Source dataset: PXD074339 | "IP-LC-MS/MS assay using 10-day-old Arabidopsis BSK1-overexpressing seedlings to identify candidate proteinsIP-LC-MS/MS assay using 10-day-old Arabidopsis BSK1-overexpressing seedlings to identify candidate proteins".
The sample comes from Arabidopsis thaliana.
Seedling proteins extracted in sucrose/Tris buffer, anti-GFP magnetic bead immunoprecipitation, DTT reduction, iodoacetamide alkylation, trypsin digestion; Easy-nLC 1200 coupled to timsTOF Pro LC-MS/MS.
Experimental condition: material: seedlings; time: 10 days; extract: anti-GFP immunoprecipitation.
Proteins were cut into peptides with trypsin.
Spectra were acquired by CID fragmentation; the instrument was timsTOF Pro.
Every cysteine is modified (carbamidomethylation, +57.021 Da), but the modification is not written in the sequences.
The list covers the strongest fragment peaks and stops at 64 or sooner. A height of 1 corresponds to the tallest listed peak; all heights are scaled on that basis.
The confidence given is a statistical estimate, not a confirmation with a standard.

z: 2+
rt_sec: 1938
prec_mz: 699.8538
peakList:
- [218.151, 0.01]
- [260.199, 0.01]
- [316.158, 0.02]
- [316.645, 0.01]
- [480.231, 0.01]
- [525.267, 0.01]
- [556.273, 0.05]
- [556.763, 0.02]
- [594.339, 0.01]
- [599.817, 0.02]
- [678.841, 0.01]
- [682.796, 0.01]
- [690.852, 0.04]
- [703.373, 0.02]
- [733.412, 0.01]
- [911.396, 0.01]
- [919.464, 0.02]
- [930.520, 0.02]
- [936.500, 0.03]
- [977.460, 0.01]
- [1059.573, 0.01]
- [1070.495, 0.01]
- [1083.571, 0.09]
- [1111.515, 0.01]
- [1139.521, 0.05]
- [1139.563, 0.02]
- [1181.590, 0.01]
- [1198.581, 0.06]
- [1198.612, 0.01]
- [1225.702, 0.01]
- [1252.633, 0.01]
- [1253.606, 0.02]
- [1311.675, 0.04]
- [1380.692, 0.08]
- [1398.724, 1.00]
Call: SLDFGERNGYLK - 90%
Mods: none; Chemical formula: C62H95N17O20; Calculated monoisotopic mass: 1397.6939 Da; Precursor error: -0.6 ppm; Matched intensity: 22%; Bond coverage: 6 of 11; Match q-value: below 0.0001; Precursor neutral mass: 1397.693 Da
Peak annotations:
* 260.199 = y2
* 316.158 = b3
* 594.339 = y5
* 690.852 = precursor-H2O++
* 733.412 = y6-NH3
* 919.464 = y8-NH3
* 936.500 = y8
* 1083.571 = y9
* 1139.521 = b10
* 1181.590 = y10-NH3
* 1198.581 = y10
* 1311.675 = y11